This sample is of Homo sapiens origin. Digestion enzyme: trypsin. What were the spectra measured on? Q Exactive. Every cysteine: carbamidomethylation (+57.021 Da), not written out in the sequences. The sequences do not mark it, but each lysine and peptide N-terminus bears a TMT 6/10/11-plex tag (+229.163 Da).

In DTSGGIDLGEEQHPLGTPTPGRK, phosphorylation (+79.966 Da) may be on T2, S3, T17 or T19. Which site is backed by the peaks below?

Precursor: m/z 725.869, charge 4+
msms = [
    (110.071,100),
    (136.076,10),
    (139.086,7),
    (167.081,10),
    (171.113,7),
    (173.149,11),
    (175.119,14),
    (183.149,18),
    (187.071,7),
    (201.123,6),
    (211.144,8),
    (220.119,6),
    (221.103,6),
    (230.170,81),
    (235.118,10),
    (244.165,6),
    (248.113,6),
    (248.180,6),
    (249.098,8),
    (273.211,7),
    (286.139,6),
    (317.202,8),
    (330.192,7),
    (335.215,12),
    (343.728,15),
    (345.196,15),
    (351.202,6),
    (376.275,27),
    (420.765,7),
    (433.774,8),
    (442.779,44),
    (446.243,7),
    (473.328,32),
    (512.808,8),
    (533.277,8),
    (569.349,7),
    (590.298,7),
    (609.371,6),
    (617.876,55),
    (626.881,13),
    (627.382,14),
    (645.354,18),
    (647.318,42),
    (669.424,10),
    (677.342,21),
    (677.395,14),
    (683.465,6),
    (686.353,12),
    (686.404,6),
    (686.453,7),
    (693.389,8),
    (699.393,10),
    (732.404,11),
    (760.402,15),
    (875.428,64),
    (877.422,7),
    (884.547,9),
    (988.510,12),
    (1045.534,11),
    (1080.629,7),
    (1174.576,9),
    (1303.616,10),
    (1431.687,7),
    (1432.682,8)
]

The modification is on T17: DTSGGIDLGEEQHPLGT(+79.97)PTPGRK. Judged by y6++ at 442.779 and y6 at 884.547, the fit is to T17 and not to T19. The modification must be on T17, not on S3, to fit b5 at 647.318, b6 at 760.402 and b7 at 875.428. Modification at T17 explains b5 at 647.318, b6 at 760.402 and b7 at 875.428; modification at T2 does not.

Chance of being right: 98%
Ion assignments: H immonium at 110.071, int GI at 171.113, int PL-CO at 183.149, int GE at 187.071, int PL at 211.144, whole tag at 230.170, int HP at 235.118, int GID at 286.139, a1 at 317.202, y4-NH3++ at 335.215, y4++ at 343.728, b1 at 345.196, y1 at 376.275, y6-H2O++ at 433.774, y6++ at 442.779, b2 at 446.243, y8-H3PO4++ at 512.808, b3 at 533.277, y9-H3PO4++ at 569.349, b4 at 590.298, y10-H3PO4++ at 617.876, b5 at 647.318, y4-NH3 at 669.424, y11-H3PO4++ at 686.404, y4 at 686.453, a6 at 732.404, b6 at 760.402, b7 at 875.428, y6 at 884.547, b8 at 988.510, b9 at 1045.534, b10 at 1174.576, b11 at 1303.616, b12 at 1431.687, b12 isotope at 1432.682